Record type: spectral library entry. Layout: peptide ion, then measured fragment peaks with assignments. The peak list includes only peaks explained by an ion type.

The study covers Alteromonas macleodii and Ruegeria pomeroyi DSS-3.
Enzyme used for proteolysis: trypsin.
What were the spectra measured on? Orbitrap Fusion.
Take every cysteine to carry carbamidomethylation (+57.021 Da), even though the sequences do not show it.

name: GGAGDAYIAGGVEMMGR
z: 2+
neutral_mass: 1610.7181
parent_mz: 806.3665
masses: [175.119, 186.087, 207.112, 232.140, 235.107, 242.149, 340.125, 358.135, 411.161, 494.223, 574.227, 779.354, 836.373, 907.411, 1020.495, 1183.561, 1254.592]
heights: [40, 12, 14, 28, 15, 16, 17, 17, 11, 15, 11, 13, 60, 100, 72, 39, 22]
assignment: ["y1", "b3", "int. AY-CO", "y2", "int. AY", "int. IAG", "b5-H2O", "b5", "b6-H2O", "y4", "b7-H2O", "y7", "y8", "y9", "y10", "y11", "y12"]
P(correct): 0.99

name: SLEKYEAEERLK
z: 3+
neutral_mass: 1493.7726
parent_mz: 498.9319
masses: [173.128, 201.123, 421.207, 583.312, 638.827, 639.331, 647.838, 648.337, 674.384, 745.420, 874.462, 1037.526]
heights: [100, 19, 9, 9, 10, 12, 12, 12, 16, 19, 15, 23]
assignment: ["a2", "b2", "int. EKY", "y9++", "y10-H2O++", "y10-H2O++ iso1", "y10++", "y10++ iso1", "y5", "y6", "y7", "y8"]
P(correct): 0.99

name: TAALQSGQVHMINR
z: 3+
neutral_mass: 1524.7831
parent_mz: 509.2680
masses: [157.133, 173.092, 175.119, 185.128, 186.087, 216.098, 242.150, 244.129, 269.106, 272.135, 273.119, 289.162, 335.676, 385.212, 402.246, 477.751, 521.266, 533.286, 576.290, 576.785, 585.295, 641.837, 670.345, 769.414, 897.471, 954.493, 1041.525, 1152.560, 1169.586]
heights: [29, 100, 24, 12, 11, 6, 12, 50, 6, 8, 21, 16, 19, 8, 25, 11, 26, 45, 25, 47, 7, 7, 68, 27, 7, 24, 48, 6, 9]
assignment: ["int. AL-CO", "b2", "y1", "int. AL", "int. GQ", "int. QS", "int. LQ", "b3", "int. HM", "y2-NH3", "int. QSG", "y2", "y5++", "y6++", "y3", "y8++", "y9++", "y4", "y10-H2O++", "y10-NH3++", "y10++", "y11++", "y5", "y6", "y7", "y8", "y9", "y10-NH3", "y10"]
P(correct): 0.99